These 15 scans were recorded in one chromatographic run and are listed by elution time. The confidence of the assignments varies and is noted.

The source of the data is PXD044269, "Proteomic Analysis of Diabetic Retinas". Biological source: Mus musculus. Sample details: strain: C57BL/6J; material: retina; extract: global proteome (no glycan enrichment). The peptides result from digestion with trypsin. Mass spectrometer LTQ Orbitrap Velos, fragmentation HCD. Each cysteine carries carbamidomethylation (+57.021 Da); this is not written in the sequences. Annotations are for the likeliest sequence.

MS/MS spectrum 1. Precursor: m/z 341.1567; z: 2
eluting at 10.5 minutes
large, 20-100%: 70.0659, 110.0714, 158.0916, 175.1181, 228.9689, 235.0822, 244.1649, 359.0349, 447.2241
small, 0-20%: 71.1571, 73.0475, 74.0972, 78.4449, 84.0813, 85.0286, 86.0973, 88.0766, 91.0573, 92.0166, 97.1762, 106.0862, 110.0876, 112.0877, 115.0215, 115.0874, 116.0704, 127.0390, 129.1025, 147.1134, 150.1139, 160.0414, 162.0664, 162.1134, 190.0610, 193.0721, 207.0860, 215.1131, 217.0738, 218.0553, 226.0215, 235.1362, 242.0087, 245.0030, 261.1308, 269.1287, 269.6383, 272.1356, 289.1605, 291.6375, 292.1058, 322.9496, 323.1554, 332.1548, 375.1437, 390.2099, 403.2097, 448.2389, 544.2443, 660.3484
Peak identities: 175.1181 -> y1 +R; 289.1605 -> y3 +GG; 390.2099 -> y4 +T; 447.2241 -> y5 +G; 544.2443 -> y6 +N[Ammonia-loss]; 235.0822 -> b2 +HN[Ammonia-loss]; 292.1058 -> b3 +G; 158.0916 -> y1-NH3; 215.1131 -> y2-NH3; 272.1356 -> y3-NH3; 217.0738 -> b2-H2O; 218.0553 -> b2-NH3; 375.1437 -> b4-H2O; 207.0860 -> a2; 332.1548 -> precursor-H2O 2+; 110.0714 -> imm(H); 112.0877 -> imm(R-NH3)
Putative peptide: HN[Ammonia-loss]GTGGR, likely, 75%
Neutral mass: 680.299 Da

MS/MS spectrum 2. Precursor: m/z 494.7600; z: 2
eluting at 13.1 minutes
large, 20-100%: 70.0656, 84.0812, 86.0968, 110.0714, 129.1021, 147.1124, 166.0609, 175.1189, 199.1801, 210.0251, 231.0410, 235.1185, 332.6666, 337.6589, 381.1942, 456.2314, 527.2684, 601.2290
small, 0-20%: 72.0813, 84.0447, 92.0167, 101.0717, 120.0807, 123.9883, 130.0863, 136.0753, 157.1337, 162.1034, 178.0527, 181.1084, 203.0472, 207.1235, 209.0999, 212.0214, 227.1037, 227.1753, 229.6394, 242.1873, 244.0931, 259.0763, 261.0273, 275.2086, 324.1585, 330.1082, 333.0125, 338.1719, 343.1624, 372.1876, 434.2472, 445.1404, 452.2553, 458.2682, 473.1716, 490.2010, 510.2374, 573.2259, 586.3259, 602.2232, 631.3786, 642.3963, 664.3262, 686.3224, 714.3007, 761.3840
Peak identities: 147.1124 -> y1 +K; 275.2086 -> y2 +K; 631.3786 -> y5 +DQL; 259.0763 -> b2 +M[Oxidation]E[Dehydrated]; 473.1716 -> b4 +VD; 601.2290 -> b5 +Q; 129.1021 -> y1-H2O; 130.0863 -> y1-NH3; 72.0813 -> imm(V); 84.0447 -> imm(Q-NH3); 84.0812 -> imm(K-NH3); 86.0968 -> imm(L/I); 101.0717 -> imm(Q)
Putative peptide: M[Oxidation]E[Dehydrated]VDQLKK, likely, 75%
Neutral mass: 987.505 Da

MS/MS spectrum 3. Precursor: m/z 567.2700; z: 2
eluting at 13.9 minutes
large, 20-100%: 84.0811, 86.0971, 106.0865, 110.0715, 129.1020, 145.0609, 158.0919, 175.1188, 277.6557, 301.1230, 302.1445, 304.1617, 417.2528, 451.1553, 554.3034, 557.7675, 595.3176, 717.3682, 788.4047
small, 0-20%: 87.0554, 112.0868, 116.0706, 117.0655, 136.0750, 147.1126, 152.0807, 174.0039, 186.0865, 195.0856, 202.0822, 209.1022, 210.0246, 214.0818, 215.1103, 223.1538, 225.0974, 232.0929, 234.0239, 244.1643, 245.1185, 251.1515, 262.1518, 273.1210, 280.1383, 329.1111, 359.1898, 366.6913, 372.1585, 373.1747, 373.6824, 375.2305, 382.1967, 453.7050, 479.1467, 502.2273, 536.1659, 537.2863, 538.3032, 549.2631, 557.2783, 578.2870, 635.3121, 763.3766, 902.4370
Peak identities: 175.1188 -> y1 +R; 304.1617 -> y2 +E; 554.3034 -> y4 +HI; 717.3682 -> y5 +Y; 359.1898 -> y5 2+; 788.4047 -> y6 +A; 145.0609 -> b2 +SG; 232.0929 -> b3 +S; 158.0919 -> y1-NH3; 214.0818 -> b3-H2O; 329.1111 -> b4-NH3; 117.0655 -> a2; 186.0865 -> internal NA; 202.0822 -> internal SN; 223.1538 -> internal HI-CO; 251.1515 -> internal HI; 273.1210 -> internal SNA; 86.0971 -> imm(L/I); 87.0554 -> imm(N); 110.0715 -> imm(H); 112.0868 -> imm(R-NH3); 136.0750 -> imm(Y)
Putative peptide: SGSNAYHIER, confident, 99%
Elemental formula: C47H72N16O17; Precursor error: -0.6 ppm; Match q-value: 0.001; Species: Mus musculus; Neutral mass: 1132.525 Da

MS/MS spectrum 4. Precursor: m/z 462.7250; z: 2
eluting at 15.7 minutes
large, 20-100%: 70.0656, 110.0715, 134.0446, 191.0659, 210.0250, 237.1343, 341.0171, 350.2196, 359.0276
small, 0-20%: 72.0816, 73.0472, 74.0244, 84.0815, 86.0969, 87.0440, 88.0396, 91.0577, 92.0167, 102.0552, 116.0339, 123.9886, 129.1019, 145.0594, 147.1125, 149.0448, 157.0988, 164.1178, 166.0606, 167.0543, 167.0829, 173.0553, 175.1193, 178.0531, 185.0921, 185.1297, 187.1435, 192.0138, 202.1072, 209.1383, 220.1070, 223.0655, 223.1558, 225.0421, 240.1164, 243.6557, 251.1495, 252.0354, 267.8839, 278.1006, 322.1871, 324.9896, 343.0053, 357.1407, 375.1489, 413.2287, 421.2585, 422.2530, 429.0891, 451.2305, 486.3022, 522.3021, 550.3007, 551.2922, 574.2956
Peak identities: 134.0446 -> y1 +D; 191.0659 -> y2 +G; 278.1006 -> y3 +S; 375.1489 -> y4 +P; 237.1343 -> b2 +VH; 350.2196 -> b3 +L; 421.2585 -> b4 +A; 550.3007 -> b5 +E; 116.0339 -> y1-H2O; 173.0553 -> y2-H2O; 357.1407 -> y4-H2O; 209.1383 -> a2; 522.3021 -> a5; 322.1871 -> internal HLA; 451.2305 -> internal HLAE; 70.0656 -> imm(P); 72.0816 -> imm(V); 86.0969 -> imm(L/I); 88.0396 -> imm(D); 102.0552 -> imm(E); 110.0715 -> imm(H)
Putative peptide: VHLAEPSGD, confident, 99%
Elemental formula: C39H61N11O15; Precursor error: +0.6 ppm; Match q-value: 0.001; Species: Mus musculus; Neutral mass: 923.435 Da

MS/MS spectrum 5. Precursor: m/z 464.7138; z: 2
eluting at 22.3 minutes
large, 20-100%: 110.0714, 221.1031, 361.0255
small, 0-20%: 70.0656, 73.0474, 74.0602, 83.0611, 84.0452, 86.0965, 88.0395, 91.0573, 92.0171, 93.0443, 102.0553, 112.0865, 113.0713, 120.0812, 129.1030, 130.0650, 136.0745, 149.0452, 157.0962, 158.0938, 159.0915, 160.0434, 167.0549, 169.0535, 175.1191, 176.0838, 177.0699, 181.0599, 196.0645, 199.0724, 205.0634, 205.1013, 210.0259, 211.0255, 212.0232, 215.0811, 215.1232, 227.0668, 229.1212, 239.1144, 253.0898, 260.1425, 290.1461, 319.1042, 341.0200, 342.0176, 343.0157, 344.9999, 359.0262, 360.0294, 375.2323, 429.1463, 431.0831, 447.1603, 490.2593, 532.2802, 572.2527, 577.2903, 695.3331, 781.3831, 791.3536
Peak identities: 175.1191 -> y1 +R; 375.2323 -> y3 +SI; 490.2593 -> y4 +D; 577.2903 -> y5 +S; 781.3831 -> y7 +GF; 205.0634 -> b2 +M[Oxidation]G; 158.0938 -> y1-NH3; 177.0699 -> a2; 86.0965 -> imm(L/I); 88.0395 -> imm(D); 112.0865 -> imm(R-NH3); 120.0812 -> imm(F)
Putative peptide: M[Oxidation]GFSDSIR, probable, 90%
Elemental formula: C38H61N11O14S; Precursor error: +1.1 ppm; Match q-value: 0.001; Neutral mass: 927.413 Da

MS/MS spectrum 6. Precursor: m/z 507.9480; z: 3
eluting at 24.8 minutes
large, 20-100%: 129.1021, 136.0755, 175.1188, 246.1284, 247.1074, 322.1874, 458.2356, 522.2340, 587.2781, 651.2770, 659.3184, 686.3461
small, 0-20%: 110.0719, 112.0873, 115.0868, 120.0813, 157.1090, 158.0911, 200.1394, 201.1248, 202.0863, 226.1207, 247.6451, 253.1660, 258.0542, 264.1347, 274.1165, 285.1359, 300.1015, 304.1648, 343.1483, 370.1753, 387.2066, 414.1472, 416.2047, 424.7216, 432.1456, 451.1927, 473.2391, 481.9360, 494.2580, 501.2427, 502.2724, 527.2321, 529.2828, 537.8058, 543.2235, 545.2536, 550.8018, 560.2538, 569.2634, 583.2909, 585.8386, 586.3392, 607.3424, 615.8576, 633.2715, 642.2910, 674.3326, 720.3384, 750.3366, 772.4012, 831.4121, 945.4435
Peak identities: 175.1188 -> y1 +R; 424.7216 -> y6 2+; 537.8058 -> y8 2+ +LL; 157.1090 -> y1-H2O; 158.0911 -> y1-NH3; 674.3326 -> y5-H2O; 831.4121 -> y6-NH3; 416.2047 -> y6-NH3 2+; 529.2828 -> y8-NH3 2+; 502.2724 -> precursor-NH3 3+; 112.0873 -> imm(R-NH3); 136.0755 -> imm(Y)
Putative peptide: RQYLLRPQEYR, possible, 55%
Neutral mass: 1520.822 Da

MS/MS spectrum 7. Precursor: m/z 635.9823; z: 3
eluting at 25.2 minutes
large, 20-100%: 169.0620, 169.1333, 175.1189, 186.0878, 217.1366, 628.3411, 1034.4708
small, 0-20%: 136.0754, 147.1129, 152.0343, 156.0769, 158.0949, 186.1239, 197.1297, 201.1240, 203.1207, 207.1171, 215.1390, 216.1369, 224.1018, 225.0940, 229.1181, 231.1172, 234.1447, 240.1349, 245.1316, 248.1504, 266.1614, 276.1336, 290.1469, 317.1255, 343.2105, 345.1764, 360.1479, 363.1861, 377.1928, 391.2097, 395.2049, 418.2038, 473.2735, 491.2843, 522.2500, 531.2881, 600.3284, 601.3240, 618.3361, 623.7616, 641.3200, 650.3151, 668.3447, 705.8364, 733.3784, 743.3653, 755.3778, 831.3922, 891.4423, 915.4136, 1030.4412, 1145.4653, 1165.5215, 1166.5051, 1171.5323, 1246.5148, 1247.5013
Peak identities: 147.1129 -> y1 +K; 234.1447 -> y2 +S; 363.1861 -> y3 +E; 491.2843 -> y4 +K; 628.3411 -> y5 +H; 743.3653 -> y6 +N[Deamidated]; 245.1316 -> b2 +LM; 216.1369 -> y2-H2O; 345.1764 -> y3-H2O; 473.2735 -> y4-H2O; 705.8364 -> y12-NH3 2+; 217.1366 -> a2
Putative peptide: LMSFRPICSAN[Deamidated]HKESK, probable, 90%
Elemental formula: C81H132N24O25S2; Precursor error: +0.7 ppm; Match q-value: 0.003; Species: Mus musculus; Neutral mass: 1904.925 Da

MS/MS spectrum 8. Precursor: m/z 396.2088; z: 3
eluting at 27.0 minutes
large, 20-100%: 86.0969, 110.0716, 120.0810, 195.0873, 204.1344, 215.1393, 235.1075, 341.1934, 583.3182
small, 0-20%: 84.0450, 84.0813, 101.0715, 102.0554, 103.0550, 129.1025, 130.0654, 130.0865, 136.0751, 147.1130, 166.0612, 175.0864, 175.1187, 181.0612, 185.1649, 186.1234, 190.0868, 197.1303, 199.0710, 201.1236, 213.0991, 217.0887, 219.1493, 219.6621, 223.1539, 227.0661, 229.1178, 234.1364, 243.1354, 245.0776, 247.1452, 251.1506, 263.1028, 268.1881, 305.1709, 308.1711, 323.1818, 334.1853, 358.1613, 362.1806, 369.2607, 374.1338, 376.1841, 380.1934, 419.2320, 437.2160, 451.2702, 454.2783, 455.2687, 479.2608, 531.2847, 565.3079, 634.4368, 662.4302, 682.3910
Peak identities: 147.1130 -> y1 +K; 204.1344 -> y2 +G; 341.1934 -> y3 +H; 454.2783 -> y4 +I; 583.3182 -> y5 +E; 682.3910 -> y6 +V; 243.1354 -> b2 +LE; 358.1613 -> b3 +D; 129.1025 -> y1-H2O; 130.0865 -> y1-NH3; 186.1234 -> y2-H2O; 323.1818 -> y3-H2O; 565.3079 -> y5-H2O; 215.1393 -> a2; 195.0873 -> internal HG; 201.1236 -> internal VE-CO; 219.1493 -> internal FV-CO; 223.1539 -> internal IH-CO; 227.0661 -> internal ED-H2O; 229.1178 -> internal VE; 235.1075 -> internal DF-CO; 245.0776 -> internal ED; 247.1452 -> internal FV; 251.1506 -> internal IH; 263.1028 -> internal DF; 308.1711 -> internal IHG; 362.1806 -> internal EIH-H2O; 376.1841 -> internal FVE; 380.1934 -> internal EIH; 437.2160 -> internal EIHG; 479.2608 -> internal VEIH; 84.0450 -> imm(E-H2O); 84.0813 -> imm(K-NH3); 86.0969 -> imm(L/I); 102.0554 -> imm(E); 110.0716 -> imm(H); 120.0810 -> imm(F)
Putative peptide: LEDFVEIHGK, confident, 99%
Elemental formula: C54H83N13O17; Precursor error: +1.3 ppm; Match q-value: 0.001; Species: Mus musculus; Neutral mass: 1185.605 Da

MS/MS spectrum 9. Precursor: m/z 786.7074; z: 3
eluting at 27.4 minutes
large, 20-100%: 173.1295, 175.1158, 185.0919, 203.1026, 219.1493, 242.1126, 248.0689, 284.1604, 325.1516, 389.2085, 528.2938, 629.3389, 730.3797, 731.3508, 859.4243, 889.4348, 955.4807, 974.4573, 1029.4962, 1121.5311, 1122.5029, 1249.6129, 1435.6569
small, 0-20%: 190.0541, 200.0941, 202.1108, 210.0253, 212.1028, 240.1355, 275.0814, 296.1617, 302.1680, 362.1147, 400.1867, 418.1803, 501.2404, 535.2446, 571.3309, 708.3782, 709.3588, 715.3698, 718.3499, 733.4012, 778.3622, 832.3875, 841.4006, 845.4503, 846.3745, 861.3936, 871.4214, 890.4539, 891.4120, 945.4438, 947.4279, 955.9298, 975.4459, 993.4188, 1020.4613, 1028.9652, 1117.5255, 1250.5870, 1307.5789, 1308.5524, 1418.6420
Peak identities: 528.2938 -> y5; 629.3389 -> y6 +T; 730.3797 -> y7 +T; 859.4243 -> y8 +E; 974.4573 -> y9 +D; 1121.5311 -> y10 +F; 1249.6129 -> y11 +K; 1435.6569 -> y13 +GE; 718.3499 -> y13 2+; 1028.9652 -> y18 2+; 203.1026 -> b2 +TT; 302.1680 -> b3 +V; 841.4006 -> y8-H2O; 1418.6420 -> y13-NH3; 1020.4613 -> y18-NH3 2+; 185.0919 -> b2-H2O; 284.1604 -> b3-H2O; 248.0689 -> internal SC; 275.0814 -> internal CN; 362.1147 -> internal SCN
Putative peptide: TTVFSCNLGEKFDETTAD[Dehydrated]GRK, likely, 80%
Neutral mass: 2357.100 Da

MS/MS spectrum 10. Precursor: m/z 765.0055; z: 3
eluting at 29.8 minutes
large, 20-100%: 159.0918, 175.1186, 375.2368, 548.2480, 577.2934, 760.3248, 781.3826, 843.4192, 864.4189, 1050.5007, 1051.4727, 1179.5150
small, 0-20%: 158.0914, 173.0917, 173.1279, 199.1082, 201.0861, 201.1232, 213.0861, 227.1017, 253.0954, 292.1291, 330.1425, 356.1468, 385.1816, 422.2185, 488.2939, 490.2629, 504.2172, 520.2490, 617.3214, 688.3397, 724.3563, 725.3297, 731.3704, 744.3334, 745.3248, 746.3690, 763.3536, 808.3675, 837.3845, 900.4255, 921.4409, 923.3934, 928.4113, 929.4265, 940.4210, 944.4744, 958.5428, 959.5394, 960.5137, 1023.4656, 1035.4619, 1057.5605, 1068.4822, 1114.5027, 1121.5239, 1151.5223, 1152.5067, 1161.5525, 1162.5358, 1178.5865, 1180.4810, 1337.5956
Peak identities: 175.1186 -> y1 +R; 375.2368 -> y3 +SI; 490.2629 -> y4 +D; 577.2934 -> y5 +S; 724.3563 -> y6 +F; 781.3826 -> y7 +G; 928.4113 -> y8 +M[Oxidation]; 1114.5027 -> y9 +W; 385.1816 -> b3 +[Acetyl]-RGE; 548.2480 -> b4 +Y; 760.3248 -> b6 +PD; 923.3934 -> b7 +Y; 1179.5150 -> b9 +QQ; 158.0914 -> y1-NH3; 864.4189 -> y8-CH4SO; 1050.5007 -> y9-CH4SO; 520.2490 -> a4; 173.1279 -> internal SI-CO; 201.1232 -> internal SI; 213.0861 -> internal PD; 292.1291 -> internal YQ; 159.0918 -> imm(W)
Putative peptide: [Acetyl]-RGEYPDYQQWM[Oxidation]GFSDSIR, probable, 85%
Elemental formula: C101H141N27O33S; Precursor error: +1.8 ppm; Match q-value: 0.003; Neutral mass: 2291.995 Da

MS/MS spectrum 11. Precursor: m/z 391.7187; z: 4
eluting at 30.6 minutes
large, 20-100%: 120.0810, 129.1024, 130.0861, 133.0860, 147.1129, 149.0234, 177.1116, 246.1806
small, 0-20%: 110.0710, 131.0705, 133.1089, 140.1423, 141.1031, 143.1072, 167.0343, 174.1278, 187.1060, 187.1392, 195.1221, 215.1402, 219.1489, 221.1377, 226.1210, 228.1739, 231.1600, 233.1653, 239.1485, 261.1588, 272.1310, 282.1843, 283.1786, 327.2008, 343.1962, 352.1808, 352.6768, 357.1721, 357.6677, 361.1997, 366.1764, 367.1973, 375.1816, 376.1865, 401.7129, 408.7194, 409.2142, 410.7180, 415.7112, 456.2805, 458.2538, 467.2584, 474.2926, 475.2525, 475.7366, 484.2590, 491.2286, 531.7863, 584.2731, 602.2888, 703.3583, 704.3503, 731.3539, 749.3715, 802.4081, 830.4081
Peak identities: no assignments
Putative peptide: unknown
Neutral mass: 1562.846 Da

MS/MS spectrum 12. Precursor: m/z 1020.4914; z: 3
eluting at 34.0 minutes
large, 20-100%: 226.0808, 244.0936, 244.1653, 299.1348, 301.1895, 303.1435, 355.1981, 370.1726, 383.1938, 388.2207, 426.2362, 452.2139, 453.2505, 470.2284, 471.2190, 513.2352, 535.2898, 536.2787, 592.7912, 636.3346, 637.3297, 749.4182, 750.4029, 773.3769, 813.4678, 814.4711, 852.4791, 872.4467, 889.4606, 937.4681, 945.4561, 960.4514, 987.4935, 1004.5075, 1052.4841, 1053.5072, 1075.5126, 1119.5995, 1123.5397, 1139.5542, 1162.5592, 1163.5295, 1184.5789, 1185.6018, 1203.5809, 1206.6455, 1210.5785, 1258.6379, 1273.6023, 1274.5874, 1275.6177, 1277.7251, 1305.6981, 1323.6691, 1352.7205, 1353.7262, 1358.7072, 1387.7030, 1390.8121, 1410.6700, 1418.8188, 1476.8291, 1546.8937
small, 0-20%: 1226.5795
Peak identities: 244.1653 -> y2 +PK; 301.1895 -> y3 +G; 388.2207 -> y4 +S; 535.2898 -> y5 +F; 636.3346 -> y6 +T; 749.4182 -> y7 +L; 1139.5542 -> y11; 1226.5795 -> y12 +S; 872.4467 -> b7; 987.4935 -> b8 +D; 1273.6023 -> b11 +QSA; 1004.5075 -> y10-CH4SO; 1184.5789 -> b10-H2O; 592.7912 -> b10-H2O 2+; 244.0936 -> internal ADG; 299.1348 -> internal PSN; 513.2352 -> internal PSNVD
Putative peptide: [Acetyl]-YRLPSNVDQSALSCSLSADGM[Oxidation]LTFSGPK, unlikely, 25%
Neutral mass: 3058.452 Da

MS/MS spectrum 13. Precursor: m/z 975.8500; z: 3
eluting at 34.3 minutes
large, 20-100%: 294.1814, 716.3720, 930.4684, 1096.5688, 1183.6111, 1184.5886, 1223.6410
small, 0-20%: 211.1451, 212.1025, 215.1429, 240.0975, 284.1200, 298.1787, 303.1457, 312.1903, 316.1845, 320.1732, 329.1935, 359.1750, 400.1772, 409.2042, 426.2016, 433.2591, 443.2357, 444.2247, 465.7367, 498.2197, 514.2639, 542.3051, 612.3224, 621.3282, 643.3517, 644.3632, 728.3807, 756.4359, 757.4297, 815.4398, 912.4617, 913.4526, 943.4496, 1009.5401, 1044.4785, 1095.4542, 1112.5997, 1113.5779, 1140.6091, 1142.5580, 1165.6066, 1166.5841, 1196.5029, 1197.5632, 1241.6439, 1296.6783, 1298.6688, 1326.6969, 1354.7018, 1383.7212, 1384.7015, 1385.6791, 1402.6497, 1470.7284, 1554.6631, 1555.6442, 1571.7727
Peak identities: 329.1935 -> y3 +GPR; 443.2357 -> y4 +N; 542.3051 -> y5 +V; 643.3517 -> y6 +T; 756.4359 -> y7 +L; 1009.5401 -> y10 +D[Dehydrated]GV; 1096.5688 -> y11 +S; 1183.6111 -> y12 +S; 1296.6783 -> y13 +L; 1383.7212 -> y14 +S; 320.1732 -> b2 +YR; 433.2591 -> b3 +I; 716.3720 -> b6 +PAD; 815.4398 -> b7 +V; 930.4684 -> b8 +D; 465.7367 -> b8 2+; 514.2639 -> b9 2+ +P; 1140.6091 -> b10 +L; 1241.6439 -> b11 +T; 621.3282 -> b11 2+; 1165.6066 -> y12-H2O; 1166.5841 -> y12-NH3; 303.1457 -> b2-NH3; 912.4617 -> b8-H2O; 1223.6410 -> b11-H2O; 612.3224 -> b11-H2O 2+; 211.1451 -> internal IP; 294.1814 -> internal PLT-H2O; 312.1903 -> internal PLT; 316.1845 -> internal TIT; 498.2197 -> internal PADVD
Putative peptide: YRIPADVDPLTITSSLSSD[Dehydrated]GVLTVNGPR, probable, 85%
Elemental formula: C128H209N35O43; Precursor error: +1.3 ppm; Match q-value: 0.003; Species: Mus musculus; Neutral mass: 2924.528 Da

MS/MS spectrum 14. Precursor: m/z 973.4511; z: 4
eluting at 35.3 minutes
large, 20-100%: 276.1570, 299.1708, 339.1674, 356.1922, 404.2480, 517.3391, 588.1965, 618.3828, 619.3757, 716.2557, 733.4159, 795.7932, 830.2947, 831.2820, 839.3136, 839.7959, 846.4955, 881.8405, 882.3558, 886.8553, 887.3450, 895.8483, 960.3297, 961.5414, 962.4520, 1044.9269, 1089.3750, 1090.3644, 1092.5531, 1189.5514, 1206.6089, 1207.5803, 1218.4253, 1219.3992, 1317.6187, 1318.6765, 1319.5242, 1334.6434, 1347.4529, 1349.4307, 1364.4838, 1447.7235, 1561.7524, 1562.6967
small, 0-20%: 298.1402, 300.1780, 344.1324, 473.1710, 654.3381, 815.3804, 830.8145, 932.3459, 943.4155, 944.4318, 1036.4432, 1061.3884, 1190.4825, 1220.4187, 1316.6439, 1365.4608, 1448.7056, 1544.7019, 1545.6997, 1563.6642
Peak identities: 276.1570 -> y2 +EK; 404.2480 -> y3 +K; 517.3391 -> y4 +I; 618.3828 -> y5 +T; 733.4159 -> y6 +D; 846.4955 -> y7 +L; 1092.5531 -> y9 +MD; 1206.6089 -> y10 +N; 1334.6434 -> y11 +Q; 1447.7235 -> y12 +L; 344.1324 -> b3 +M[Oxidation]VD[Dehydrated]; 473.1710 -> b4 +E; 588.1965 -> b5 +D; 716.2557 -> b6 +Q; 831.2820 -> b7 +D; 960.3297 -> b8 +E; 1089.3750 -> b9 +E; 1218.4253 -> b10 +E; 1347.4529 -> b11 +E; 795.7932 -> b13 2+ +KD; 839.3136 -> b14 2+ +S; 895.8483 -> b15 2+ +I; 1044.9269 -> b18 2+ +LGQ; 1316.6439 -> y11-H2O; 1317.6187 -> y11-NH3; 830.2947 -> b14-H2O 2+; 886.8553 -> b15-H2O 2+; 887.3450 -> b15-NH3 2+; 299.1708 -> internal LGQ; 356.1922 -> internal LQN
Putative peptide: M[Oxidation]VD[Dehydrated]EDQDEEEEKDSILGQLQNLQNMDLDTIKEK, possible, 55% / M[Oxidation]VDED[Dehydrated]QDEEEEKDSILGQLQNLQNMDLDTIKEK, unlikely, 15% / M[Oxidation]VDE[Dehydrated]DQDEEEEKDSILGQLQNLQNMDLDTIKEK, unlikely, 15%
These differ only in where the modification sits.
Species: Mus musculus; Neutral mass: 3889.775 Da

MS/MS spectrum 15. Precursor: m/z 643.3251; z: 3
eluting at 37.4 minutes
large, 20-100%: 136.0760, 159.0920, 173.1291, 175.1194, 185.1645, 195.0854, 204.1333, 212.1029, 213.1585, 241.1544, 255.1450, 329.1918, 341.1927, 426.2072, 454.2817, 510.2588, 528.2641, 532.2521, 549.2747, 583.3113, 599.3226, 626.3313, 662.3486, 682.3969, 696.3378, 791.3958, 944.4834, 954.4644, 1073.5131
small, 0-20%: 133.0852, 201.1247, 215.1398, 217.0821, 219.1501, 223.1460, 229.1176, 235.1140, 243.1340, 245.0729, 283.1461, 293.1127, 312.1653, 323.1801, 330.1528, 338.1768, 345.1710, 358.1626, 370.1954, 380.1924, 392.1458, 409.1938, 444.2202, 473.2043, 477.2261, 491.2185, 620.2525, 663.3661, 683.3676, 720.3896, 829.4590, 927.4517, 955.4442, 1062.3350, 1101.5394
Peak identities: 175.1194 -> y1 +R; 338.1768 -> y2 +Y; 549.2747 -> y4 +PN; 791.3958 -> y6 +EL; 954.4644 -> y7 +Y; 1101.5394 -> y8 +F; 241.1544 -> b2 +[Acetyl]-VV; 370.1954 -> b3 +E; 528.2641 -> b5 +GT; 532.2521 -> y4-NH3; 223.1460 -> b2-H2O; 510.2588 -> b5-H2O; 696.3378 -> b6-H2O; 213.1585 -> a2; 136.0760 -> imm(Y); 159.0920 -> imm(W)
Putative peptide: [Acetyl]-VVEGTWIFYELPNYR, probable, 90%
Elemental formula: C93H130N20O25; Precursor error: +1.0 ppm; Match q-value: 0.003; Species: Mus musculus; Neutral mass: 1926.953 Da